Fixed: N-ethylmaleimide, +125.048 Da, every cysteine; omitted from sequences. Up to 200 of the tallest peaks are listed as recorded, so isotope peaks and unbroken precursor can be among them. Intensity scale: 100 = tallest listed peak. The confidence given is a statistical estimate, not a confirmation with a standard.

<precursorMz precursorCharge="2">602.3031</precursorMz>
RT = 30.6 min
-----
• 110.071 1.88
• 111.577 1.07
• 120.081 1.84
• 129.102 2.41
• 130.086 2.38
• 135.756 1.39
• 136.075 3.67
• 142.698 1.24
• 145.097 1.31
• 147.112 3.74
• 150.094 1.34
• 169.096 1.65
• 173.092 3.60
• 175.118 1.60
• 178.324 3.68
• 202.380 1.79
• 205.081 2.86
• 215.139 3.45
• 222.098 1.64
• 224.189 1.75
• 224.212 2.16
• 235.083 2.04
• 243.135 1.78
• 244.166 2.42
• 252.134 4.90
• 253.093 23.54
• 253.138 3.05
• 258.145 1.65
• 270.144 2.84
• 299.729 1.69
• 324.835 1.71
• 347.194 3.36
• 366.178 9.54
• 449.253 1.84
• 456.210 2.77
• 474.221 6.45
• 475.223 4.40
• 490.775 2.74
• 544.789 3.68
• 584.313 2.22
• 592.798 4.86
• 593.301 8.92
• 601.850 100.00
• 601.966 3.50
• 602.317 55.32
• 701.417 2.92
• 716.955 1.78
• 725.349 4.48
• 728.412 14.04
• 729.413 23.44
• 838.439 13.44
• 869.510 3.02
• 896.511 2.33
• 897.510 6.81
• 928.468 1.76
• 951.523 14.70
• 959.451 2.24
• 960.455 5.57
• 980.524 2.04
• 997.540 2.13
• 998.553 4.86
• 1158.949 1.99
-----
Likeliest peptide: DHILNTYAEK [secure]
Modified residues: none
Matched intensity: 25%
Bond coverage: 8 of 9
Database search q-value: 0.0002
Residues the ladder does not order: T6-Y7
Fragment ions:
147.112	y1
347.194	y3
725.349	y6
838.439	y7
951.523	y8
544.789	y9(2+)
253.093	b2
366.178	b3
593.301	b5
928.468	b8
129.102	y1-H2O
130.086	y1-NH3
258.145	y2-H2O
235.083	b2-H2O
456.210	b8-NH3(2+)
110.071	imm H
136.075	imm Y

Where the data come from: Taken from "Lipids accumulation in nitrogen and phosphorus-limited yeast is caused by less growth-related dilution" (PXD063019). The study's record names Yarrowia lipolytica and Rhodotorula toruloides. Experimental condition: strain: IFO0880; material: cells; method: label-free data-dependent acquisition, Orbitrap Fusion Lumos. The digesting enzyme was trypsin. Precursors were fragmented using HCD.